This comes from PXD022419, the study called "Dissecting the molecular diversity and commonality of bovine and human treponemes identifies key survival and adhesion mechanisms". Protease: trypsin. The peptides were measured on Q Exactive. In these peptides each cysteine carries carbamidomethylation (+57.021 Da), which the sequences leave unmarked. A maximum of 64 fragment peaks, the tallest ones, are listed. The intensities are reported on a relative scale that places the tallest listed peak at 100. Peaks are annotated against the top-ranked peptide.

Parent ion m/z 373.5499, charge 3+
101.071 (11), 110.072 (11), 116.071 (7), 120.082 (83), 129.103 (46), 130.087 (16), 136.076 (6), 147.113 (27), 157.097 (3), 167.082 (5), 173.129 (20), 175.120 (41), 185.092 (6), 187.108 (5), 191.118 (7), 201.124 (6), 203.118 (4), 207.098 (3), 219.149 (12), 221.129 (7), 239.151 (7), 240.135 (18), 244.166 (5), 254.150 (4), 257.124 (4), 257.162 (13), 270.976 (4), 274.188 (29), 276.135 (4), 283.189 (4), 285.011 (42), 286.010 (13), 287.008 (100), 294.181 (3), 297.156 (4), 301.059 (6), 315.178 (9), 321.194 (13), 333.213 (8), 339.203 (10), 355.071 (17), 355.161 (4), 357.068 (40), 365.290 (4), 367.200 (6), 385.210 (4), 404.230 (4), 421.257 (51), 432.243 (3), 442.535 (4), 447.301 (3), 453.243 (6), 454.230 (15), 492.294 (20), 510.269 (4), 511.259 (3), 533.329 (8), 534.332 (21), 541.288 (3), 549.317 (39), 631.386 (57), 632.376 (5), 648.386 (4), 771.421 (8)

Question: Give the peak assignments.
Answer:
- 175.120: y(1)
- 274.188: y(2)
- 421.257: y(3)
- 492.294: y(4)
- 549.317: y(5)
- 648.386: y(6)
- 257.162: b(2)
- 404.230: y(3)-NH3
- 239.151: b(2)-H2O
- 240.135: b(2)-NH3
- 339.203: b(3)-NH3
- 453.243: b(4)-H2O
- 454.230: b(4)-NH3
- 101.071: a(1)
- 276.135: int GAF
- 120.082: immonium F

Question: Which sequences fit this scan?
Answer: QKVDVGAFVR
Probability: 99%

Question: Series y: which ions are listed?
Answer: y1, y2, y3, y4, y5 and y6.

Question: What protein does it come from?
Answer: Cytoplasmic filament protein A (cfpA, Q9RR47, Treponema phagedenis), residues 172 to 181.

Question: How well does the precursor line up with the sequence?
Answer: The mass error is +3.1 ppm, as the calculated m/z is 373.5487.